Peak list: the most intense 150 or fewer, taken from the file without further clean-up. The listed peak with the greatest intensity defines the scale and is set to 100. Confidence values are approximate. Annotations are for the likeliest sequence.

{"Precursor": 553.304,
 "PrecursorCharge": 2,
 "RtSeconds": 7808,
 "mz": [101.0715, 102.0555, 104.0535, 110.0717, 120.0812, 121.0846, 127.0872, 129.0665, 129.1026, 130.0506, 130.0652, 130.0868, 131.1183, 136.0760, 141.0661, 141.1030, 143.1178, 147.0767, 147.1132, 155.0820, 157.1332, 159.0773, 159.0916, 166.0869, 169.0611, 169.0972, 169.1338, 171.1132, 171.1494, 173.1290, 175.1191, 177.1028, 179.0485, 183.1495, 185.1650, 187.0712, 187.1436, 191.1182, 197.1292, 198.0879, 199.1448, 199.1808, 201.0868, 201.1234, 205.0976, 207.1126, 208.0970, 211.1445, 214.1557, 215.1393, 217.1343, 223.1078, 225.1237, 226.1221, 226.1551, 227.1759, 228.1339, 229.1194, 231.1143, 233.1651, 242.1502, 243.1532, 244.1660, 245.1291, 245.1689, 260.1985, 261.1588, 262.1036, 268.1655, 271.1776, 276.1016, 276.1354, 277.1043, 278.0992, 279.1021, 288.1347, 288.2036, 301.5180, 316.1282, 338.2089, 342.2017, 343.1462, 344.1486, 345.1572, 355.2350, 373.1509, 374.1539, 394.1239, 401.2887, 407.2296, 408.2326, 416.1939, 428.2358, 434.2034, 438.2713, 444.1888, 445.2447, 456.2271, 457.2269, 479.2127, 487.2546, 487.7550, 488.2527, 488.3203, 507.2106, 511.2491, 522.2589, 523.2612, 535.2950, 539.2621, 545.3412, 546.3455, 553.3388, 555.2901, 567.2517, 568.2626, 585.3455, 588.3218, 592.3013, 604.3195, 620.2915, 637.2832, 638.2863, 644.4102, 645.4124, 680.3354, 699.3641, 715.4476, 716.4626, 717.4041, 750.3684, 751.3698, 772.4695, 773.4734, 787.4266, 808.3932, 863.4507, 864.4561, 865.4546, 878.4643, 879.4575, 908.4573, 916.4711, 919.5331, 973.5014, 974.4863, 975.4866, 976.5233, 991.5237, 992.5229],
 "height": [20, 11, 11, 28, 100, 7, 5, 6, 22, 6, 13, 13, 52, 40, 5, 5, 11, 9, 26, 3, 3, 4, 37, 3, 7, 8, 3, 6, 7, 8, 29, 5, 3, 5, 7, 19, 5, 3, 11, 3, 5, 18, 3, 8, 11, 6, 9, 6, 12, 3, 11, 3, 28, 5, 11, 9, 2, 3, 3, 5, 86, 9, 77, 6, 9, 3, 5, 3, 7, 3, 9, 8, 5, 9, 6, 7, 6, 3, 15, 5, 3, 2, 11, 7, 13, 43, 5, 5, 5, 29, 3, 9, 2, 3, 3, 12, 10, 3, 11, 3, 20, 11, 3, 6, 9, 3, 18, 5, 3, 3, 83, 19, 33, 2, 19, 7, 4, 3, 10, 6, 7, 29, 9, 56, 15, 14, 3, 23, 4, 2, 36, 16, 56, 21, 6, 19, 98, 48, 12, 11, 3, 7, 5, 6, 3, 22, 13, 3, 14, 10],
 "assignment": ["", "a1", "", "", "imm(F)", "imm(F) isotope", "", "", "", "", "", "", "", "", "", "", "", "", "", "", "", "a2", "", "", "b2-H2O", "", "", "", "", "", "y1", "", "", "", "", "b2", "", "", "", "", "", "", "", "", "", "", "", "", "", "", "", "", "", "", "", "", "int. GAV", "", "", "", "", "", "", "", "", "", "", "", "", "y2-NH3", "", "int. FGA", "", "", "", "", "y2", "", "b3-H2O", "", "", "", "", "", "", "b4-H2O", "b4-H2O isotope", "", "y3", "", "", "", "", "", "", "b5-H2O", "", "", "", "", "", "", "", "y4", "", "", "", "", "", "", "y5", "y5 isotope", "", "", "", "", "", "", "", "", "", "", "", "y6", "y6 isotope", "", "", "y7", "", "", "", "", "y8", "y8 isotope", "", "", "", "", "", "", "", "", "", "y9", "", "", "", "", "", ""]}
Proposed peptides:
#1 EGFGAVGSILR (very strong)
Chemical formula: C49H80N14O15
Explained intensity: 28%
Bond coverage: 9 of 10
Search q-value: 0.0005
Protein match: NADPH:adrenodoxin oxidoreductase, mitochondrial (FDXR, A0A8V1AJY3)
Protein's organism: Gallus gallus
Measured neutral mass: 1104.593 Da
Order taken from the database: E1-G2

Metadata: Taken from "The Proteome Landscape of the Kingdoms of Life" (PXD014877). The sample: organism: Gallus gallus; fraction: high-pH fraction 7. Peptides were generated by digestion with trypsin. Peptides were fragmented with HCD and the spectra were recorded on Q Exactive.